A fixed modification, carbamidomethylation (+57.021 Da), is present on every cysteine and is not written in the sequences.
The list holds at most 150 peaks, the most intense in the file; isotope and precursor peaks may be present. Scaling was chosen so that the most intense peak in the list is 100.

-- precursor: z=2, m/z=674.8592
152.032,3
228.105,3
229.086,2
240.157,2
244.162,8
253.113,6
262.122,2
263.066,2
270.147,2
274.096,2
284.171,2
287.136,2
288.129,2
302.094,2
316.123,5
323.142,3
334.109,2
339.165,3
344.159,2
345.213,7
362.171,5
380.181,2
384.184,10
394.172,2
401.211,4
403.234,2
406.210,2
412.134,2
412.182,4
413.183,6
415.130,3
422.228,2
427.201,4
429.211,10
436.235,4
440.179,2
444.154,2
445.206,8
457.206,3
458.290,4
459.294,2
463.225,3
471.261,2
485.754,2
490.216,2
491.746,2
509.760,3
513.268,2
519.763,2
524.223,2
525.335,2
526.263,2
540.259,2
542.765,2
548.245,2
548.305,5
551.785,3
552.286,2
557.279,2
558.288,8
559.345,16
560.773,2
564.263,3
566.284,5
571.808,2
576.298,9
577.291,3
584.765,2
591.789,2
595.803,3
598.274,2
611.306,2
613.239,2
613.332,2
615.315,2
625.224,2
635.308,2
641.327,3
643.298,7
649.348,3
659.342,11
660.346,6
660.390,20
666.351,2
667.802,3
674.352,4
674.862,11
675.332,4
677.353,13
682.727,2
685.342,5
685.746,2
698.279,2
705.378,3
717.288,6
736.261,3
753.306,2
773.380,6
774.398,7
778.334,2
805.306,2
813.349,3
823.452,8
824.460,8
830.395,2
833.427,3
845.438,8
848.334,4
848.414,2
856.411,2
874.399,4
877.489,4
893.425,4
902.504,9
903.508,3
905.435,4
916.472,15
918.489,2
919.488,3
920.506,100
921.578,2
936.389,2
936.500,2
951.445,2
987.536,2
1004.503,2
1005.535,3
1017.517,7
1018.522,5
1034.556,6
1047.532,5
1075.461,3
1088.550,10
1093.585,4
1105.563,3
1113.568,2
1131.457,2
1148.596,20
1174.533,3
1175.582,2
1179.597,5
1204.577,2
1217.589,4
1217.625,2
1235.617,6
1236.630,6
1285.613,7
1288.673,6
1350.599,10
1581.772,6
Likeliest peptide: LSGGNPYTTITPK
P(correct): 99%
Formula: C60H97N15O20
Explained intensity: 45%
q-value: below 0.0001
Peak assignments: y8 (920.506), y11 (1148.596), y6 (660.390), y5 (559.345), int PYTTIT (677.353), precursor++ (674.862), b5 (429.211), y8-H2O (902.504), int PYTTI (576.298), y2 (244.162), y7 iso1 (824.460), y7 (823.452), y3 (345.213), y9-NH3 (1017.517), y12 (1235.617), y9 (1034.556), y12 iso1 (1236.630), y9-NH3 iso1 (1018.522), int PYT (362.171), y11-NH3++ (566.284), int SGGN (316.123), b5-NH3 (412.182), a5 (401.211), b9-NH3 (874.399), y4 (458.290), y8-H2O iso1 (903.508), b11 (1105.563), precursor-NH3++ (666.351), int PYT-H2O (344.159), b10 (1004.503), y4 iso1 (459.294), y12-H2O (1217.625), b6 (526.263)

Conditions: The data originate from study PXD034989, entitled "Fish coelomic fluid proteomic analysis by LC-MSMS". The protease here was trypsin. Analysis was carried out on timsTOF Pro.